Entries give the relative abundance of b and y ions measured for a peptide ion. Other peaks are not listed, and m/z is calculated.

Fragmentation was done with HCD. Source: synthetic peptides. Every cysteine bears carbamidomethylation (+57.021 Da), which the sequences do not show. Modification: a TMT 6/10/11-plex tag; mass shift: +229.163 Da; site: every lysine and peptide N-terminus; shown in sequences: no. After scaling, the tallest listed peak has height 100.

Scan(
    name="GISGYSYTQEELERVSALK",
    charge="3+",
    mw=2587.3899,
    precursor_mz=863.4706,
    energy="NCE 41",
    mass=np.array([287.192, 376.276, 400.276, 451.803, 487.308, 489.360, 516.324, 544.329, 560.397, 572.866, 637.388, 647.429, 707.393, 746.497, 794.425, 921.957, 941.510, 957.488, 1058.536, 1095.068, 1186.594]),
    i=np.array([100, 94, 57, 37, 31, 41, 11, 50, 31, 20, 18, 62, 56, 43, 72, 11, 9, 37, 17, 11, 8]),
    ion=["b1", "y1", "b2", "y6++", "b3", "y2", "y7++", "b4", "y3", "y8++", "y9++", "y4", "b5", "y5", "b6", "b14++", "y14++", "b7", "b8", "y17++", "b9"]
)

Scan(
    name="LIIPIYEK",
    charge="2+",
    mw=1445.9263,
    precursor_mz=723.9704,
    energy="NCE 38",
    mass=np.array([343.254, 376.276, 439.763, 456.338, 505.318, 569.422, 666.475, 668.382, 779.559, 878.518, 991.603, 1104.687]),
    i=np.array([73, 27, 1, 100, 13, 54, 1, 26, 3, 49, 6, 2]),
    ion=["b1", "y1", "y5++", "b2", "y2", "b3", "b4", "y3", "b5", "y5", "y6", "y7"]
)

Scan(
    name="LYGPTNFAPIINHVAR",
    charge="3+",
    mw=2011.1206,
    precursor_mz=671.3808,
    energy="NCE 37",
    mass=np.array([175.119, 241.645, 246.156, 298.667, 343.254, 345.224, 355.209, 411.751, 460.277, 482.283, 495.796, 506.318, 563.339, 596.326, 660.392, 709.410, 725.402, 761.440, 822.494, 875.482, 919.547, 990.584, 1022.551, 1093.588, 1137.653]),
    i=np.array([6, 1, 4, 1, 15, 4, 3, 2, 13, 7, 1, 19, 50, 16, 1, 24, 2, 18, 11, 66, 100, 13, 10, 6, 3]),
    ion=["y1", "y4++", "y2", "y5++", "b1", "y3", "y6++", "y7++", "y8++", "y4", "y9++", "b2", "b3", "y5", "b4", "y6", "y13++", "b5", "y7", "b6", "y8", "y9", "b7", "b8", "y10"]
)

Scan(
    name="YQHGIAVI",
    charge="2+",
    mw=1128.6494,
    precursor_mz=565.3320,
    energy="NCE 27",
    mass=np.array([231.170, 358.190, 414.732, 450.250, 499.785, 521.292, 658.351, 715.372, 828.457, 899.494]),
    i=np.array([2, 21, 29, 100, 40, 2, 4, 2, 3, 2]),
    ion=["y2", "b4++", "b5++", "b6++", "b7++", "b2", "b3", "b4", "b5", "b6"]
)

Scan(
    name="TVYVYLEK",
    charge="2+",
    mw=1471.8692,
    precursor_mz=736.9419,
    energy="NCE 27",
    mass=np.array([331.218, 376.276, 430.286, 505.318, 593.350, 618.402, 692.418, 781.466, 855.481, 880.534, 968.565, 1043.597, 1097.608, 1142.666]),
    i=np.array([57, 91, 74, 37, 64, 38, 100, 91, 32, 45, 25, 72, 38, 29]),
    ion=["b1", "y1", "b2", "y2", "b3", "y3", "b4", "y4", "b5", "y5", "b6", "y6", "b7", "y7"]
)

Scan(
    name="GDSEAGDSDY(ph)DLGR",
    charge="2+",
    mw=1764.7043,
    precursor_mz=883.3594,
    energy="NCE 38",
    mass=np.array([175.119, 232.140, 287.192, 345.224, 402.219, 460.251, 489.251, 618.293, 689.330, 703.281, 746.352, 818.308, 861.379, 905.340, 948.411, 1020.367, 1063.438, 1077.388, 1148.426, 1277.468, 1306.467, 1364.500, 1421.494, 1534.578, 1591.600]),
    i=np.array([27, 18, 7, 100, 51, 5, 10, 32, 16, 31, 9, 2, 51, 36, 5, 2, 27, 8, 9, 2, 2, 10, 16, 2, 5]),
    ion=["y1", "y2", "b1", "y3", "b2", "y4", "b3", "b4", "b5", "y5", "b6", "y6", "b7", "y7", "b8", "y8", "b9", "y9", "y10", "y11", "b10", "y12", "b11", "b12", "b13"]
)